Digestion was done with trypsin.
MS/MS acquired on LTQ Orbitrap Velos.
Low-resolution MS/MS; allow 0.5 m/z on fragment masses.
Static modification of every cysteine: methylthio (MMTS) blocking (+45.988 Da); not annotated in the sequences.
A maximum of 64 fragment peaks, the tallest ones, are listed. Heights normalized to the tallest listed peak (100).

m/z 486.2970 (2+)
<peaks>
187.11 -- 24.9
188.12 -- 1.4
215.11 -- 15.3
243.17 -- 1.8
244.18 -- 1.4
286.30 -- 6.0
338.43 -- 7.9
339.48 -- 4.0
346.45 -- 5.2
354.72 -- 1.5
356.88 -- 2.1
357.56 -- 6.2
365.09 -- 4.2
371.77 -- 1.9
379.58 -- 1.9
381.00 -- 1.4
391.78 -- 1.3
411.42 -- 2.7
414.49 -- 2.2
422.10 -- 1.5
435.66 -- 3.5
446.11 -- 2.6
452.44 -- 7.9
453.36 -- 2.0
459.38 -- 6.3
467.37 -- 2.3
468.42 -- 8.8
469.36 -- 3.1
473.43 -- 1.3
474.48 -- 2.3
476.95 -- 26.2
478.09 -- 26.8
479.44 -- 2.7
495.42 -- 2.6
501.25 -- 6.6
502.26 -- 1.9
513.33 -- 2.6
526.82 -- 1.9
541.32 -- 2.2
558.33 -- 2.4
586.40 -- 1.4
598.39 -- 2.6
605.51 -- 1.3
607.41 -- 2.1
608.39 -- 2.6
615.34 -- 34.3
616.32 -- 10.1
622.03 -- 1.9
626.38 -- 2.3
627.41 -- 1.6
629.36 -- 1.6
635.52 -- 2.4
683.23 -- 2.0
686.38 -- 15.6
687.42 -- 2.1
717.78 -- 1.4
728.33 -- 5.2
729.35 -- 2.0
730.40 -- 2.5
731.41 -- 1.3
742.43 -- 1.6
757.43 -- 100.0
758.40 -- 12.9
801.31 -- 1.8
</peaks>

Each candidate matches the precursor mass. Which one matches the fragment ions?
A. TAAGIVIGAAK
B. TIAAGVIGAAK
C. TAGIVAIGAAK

B, peptide TIAAGVIGAAK. Matched b and y ions: 11 for A, 15 for B and 9 for C.

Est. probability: 99%
Peak identities:
mz,ion
187.11,a2
215.11,b2
286.30,b3
459.38,y5
495.42,b6-18
513.33,b6
541.32,y6-17
558.33,y6
608.39,b7-18
615.34,y7
616.32,y7 isotope
626.38,b7
686.38,y8
687.42,y8 isotope
757.43,y9
758.40,y9 isotope